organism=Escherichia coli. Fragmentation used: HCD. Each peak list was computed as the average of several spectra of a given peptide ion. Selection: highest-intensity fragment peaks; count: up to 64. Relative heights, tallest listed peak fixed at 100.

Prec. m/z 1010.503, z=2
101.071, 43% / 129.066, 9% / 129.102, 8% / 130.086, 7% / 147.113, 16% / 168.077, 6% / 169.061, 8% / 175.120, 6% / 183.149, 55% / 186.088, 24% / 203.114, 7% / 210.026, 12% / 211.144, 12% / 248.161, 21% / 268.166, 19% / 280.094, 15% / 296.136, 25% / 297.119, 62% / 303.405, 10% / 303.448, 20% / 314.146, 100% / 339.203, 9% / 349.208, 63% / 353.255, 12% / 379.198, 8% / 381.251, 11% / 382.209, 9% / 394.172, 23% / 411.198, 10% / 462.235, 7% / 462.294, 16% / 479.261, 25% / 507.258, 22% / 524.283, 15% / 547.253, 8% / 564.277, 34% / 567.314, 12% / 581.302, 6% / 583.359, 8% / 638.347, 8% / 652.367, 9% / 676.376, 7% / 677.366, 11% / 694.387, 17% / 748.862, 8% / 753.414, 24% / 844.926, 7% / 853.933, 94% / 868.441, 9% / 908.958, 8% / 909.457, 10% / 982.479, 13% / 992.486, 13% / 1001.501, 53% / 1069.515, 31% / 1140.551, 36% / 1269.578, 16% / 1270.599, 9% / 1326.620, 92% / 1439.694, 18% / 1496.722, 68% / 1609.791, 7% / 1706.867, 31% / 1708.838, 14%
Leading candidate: QGQPIGLGEASNDTW(+3.99)ITTK
Confidence: confident
PTMs: oxidation to kynurenine on W15
Molecular formula: C86H138N24O32
Calculated monoisotopic mass: 2018.9909 Da
Intensity explained: 85%
Protein: Outer membrane lipoprotein DolP (dolP, P64596)
Protein positions: 113-131
Residues whose order the peaks leave open: Q1-G2, G8-E9
Labelled peaks:
101.071, 43% = a1 / 129.066, 9% = unknown / 129.102, 8% = y1-H2O / 130.086, 7% = y1-NH3 / 147.113, 16% = y1 / 168.077, 6% = b2-H2O / 169.061, 8% = b2-NH3 / 175.120, 6% = unknown / 183.149, 55% = internal-PI-CO / 186.088, 24% = b2 / 203.114, 7% = unknown / 210.026, 12% = unknown / 211.144, 12% = internal-PI / 248.161, 21% = y2 / 268.166, 19% = internal-PIG / 280.094, 15% = unknown / 296.136, 25% = b3-H2O / 297.119, 62% = b3-NH3 / 303.405, 10% = unknown / 303.448, 20% = unknown / 314.146, 100% = b3 / 339.203, 9% = internal-QPI / 349.208, 63% = y3 / 353.255, 12% = unknown / 379.198, 8% = unknown / 381.251, 11% = internal-PIGL / 382.209, 9% = unknown / 394.172, 23% = b4-NH3 / 411.198, 10% = b4 / 462.235, 7% = unknown / 462.294, 16% = y4 / 479.261, 25% = unknown / 507.258, 22% = b5-NH3 / 524.283, 15% = b5 / 547.253, 8% = unknown / 564.277, 34% = b6-NH3 / 567.314, 12% = internal-PIGLGE / 581.302, 6% = b6 / 583.359, 8% = unknown / 638.347, 8% = unknown / 652.367, 9% = y5 / 676.376, 7% = b7-H2O / 677.366, 11% = b7-NH3 / 694.387, 17% = b7 / 748.862, 8% = y14++ / 753.414, 24% = y6 / 844.926, 7% = y16-H2O++ / 853.933, 94% = y16++ / 868.441, 9% = y7 / 908.958, 8% = y17-H2O++ / 909.457, 10% = y17-NH3++ / 982.479, 13% = y8 / 992.486, 13% = unknown / 1001.501, 53% = prec-H2O++ / 1069.515, 31% = y9 / 1140.551, 36% = y10 / 1269.578, 16% = unknown / 1270.599, 9% = unknown / 1326.620, 92% = y12 / 1439.694, 18% = y13 / 1496.722, 68% = y14 / 1609.791, 7% = y15 / 1706.867, 31% = y16 / 1708.838, 14% = unknown